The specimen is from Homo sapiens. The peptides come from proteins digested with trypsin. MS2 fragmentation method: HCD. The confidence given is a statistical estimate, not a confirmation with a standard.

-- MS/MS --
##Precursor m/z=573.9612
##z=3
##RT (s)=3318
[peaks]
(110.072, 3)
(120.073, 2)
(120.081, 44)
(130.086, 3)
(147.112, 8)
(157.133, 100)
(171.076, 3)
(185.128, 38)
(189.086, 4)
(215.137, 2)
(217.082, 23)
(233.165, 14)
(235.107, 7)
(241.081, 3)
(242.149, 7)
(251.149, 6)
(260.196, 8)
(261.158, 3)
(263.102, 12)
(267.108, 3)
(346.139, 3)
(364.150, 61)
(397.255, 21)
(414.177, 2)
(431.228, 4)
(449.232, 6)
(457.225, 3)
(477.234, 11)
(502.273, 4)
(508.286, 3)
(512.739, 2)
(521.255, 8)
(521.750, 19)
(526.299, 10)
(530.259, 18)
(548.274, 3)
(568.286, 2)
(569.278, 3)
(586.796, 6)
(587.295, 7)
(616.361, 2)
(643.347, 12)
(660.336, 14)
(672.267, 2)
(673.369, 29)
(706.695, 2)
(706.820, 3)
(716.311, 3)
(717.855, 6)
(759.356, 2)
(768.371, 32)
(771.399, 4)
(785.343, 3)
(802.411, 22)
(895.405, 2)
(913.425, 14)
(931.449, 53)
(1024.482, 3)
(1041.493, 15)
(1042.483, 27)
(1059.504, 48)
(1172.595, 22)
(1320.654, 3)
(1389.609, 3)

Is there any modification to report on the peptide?
Yes. To be listed: deamidation on Q11.

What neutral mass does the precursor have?
Take the m/z, subtract 1.00728, multiply what remains by 3, and you get 1718.862 Da.

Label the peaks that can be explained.
110.072 (imm H), 120.081 (imm F), 130.086 (y1-NH3), 147.112 (y1), 157.133 (a2), 185.128 (b2), 189.086 (TD-CO internal), 215.137 (LT internal), 217.082 (TD internal), 233.165 (FI-CO internal), 235.107 (DF-CO internal), 242.149 (IQ internal), 251.149 (HL internal), 260.196 (y2), 261.158 (FI internal), 263.102 (DF internal), 267.108 (Q(deam)H internal), 346.139 (TDF-H2O internal), 364.150 (TDF internal), 397.255 (y3), 414.177 (FQ(deam)H internal), 457.225 (y7-H2O++), 477.234 (LTDF internal), 508.286 (y4-H2O), 521.255 (y8-H2O++), 521.750 (y8-NH3++), 526.299 (y4), 530.259 (y8++), 548.274 (b5), 568.286 (parent-NH3+++), 586.796 (y9++), 587.295 (y9++ M+1), 643.347 (b6-H2O), 660.336 (y10++), 673.369 (y5), 717.855 (y11++), 759.356 (y12-H2O++), 768.371 (y12++), 771.399 (b7-H2O), 802.411 (y6), 931.449 (y7), 1041.493 (y8-H2O), 1042.483 (y8-NH3), 1059.504 (y8), 1172.595 (y9)

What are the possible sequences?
{"ALTDFIQEEFQ(deam)HLK": "90%"}

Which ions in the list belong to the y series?
y1, y2, y3, y4, y5, y6, y7, y8, y9, y10, y11 and y12.